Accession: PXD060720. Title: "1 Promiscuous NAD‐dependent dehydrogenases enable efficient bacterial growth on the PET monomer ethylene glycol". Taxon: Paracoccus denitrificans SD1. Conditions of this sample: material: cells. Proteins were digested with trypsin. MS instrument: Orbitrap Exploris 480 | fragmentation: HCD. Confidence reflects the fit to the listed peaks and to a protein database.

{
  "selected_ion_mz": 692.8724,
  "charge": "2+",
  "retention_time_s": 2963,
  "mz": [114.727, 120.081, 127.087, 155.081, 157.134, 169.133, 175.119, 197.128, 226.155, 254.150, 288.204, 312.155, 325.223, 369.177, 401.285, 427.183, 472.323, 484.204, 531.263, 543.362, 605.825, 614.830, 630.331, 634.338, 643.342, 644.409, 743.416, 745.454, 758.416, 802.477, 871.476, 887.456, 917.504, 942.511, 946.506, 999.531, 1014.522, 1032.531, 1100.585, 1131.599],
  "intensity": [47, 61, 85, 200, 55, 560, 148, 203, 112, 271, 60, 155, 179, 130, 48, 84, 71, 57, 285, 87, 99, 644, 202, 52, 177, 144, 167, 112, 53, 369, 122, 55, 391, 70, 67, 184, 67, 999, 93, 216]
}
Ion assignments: 175.119 (y1), 288.204 (y2), 401.285 (y3), 472.323 (y4), 543.362 (y5), 644.409 (y6), 745.454 (y7), 802.477 (y8), 917.504 (y9), 1032.531 (y10), 1131.599 (y11), 614.830 (y12^2), 643.342 (y13^2), 254.150 (b3), 1014.522 (y10-18), 605.825 (y12-18^2), 634.338 (y13-18^2), 226.155 (a3), 127.087 (internal GP-28), 155.081 (internal GP), 169.133 (internal PV-28), 197.128 (internal PV), 312.155 (internal PVD), 369.177 (internal GPVD), 427.183 (internal PVDD), 484.204 (internal PVDDG)
Top candidate: VGPVDDGTTAALIR
Probability: 99%
Formula: C59H101N17O21; Calculated mass: 1383.7358 Da; Mass error: -4.0 ppm; Bonds covered: 13 of 13; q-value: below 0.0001; Protein: 5-dehydro-2-deoxygluconokinase (Pden_1676, A1B2M9); Residues: 504-517; Taxon: Paracoccus denitrificans; Order not shown by the fragments: none